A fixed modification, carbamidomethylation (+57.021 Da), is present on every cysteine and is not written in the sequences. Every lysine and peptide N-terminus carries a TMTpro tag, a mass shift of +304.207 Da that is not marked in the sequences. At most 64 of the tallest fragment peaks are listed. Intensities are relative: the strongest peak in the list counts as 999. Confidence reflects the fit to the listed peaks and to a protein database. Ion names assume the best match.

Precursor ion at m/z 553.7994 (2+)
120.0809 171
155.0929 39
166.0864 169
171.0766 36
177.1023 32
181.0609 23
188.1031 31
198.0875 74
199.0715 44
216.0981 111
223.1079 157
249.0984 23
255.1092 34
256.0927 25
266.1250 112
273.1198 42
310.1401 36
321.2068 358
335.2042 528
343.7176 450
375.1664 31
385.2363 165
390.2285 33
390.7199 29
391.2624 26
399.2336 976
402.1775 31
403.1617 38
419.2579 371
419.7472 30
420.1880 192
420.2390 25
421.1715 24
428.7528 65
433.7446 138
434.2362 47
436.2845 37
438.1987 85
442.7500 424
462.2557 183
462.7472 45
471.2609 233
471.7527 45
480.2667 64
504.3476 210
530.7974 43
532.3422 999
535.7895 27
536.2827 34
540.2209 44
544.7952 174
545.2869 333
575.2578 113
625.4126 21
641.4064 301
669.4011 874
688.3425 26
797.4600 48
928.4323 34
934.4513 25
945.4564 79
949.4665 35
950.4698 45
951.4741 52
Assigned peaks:
120.0809: imm(F)
166.0864: y1
188.1031: int(QS-CO)
198.0875: int(QS-H2O)
216.0981: int(QS)
223.1079: y2
255.1092: int(QSG-H2O)
266.1250: int(HQ)
273.1198: int(QSG)
310.1401: y3
390.2285: b4-H2O++
390.7199: b4-NH3++
391.2624: a1
399.2336: b4++
419.2579: b1
420.1880: y4-H2O
421.1715: y4-NH3
433.7446: b5-H2O++
434.2362: b5-NH3++
438.1987: y4
442.7500: b5++
462.2557: b6-H2O++
462.7472: b6-NH3++
471.2609: b6++
504.3476: a2
532.3422: b2
544.7952: precursor-H2O++
545.2869: precursor-NH3++
575.2578: y5
641.4064: a3
669.4011: b3
688.3425: y6
797.4600: b4
Peptide call: NLHQSGF
Chance of being right: 99%
Mods: only the fixed ones; Error: +0.1 ppm; Matched intensity: 73%; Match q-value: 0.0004; Observed mass: 1105.584 Da; Specificity: one end was not made by the enzyme; Order not shown by the fragments: none

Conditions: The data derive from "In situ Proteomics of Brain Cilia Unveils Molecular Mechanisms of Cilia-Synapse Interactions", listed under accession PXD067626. The material is from Mus musculus. Conditions of this sample: extract: streptavidin-enriched biotinylated proteins; fraction: fraction 6. The protease here was trypsin. Fragmentation used: HCD.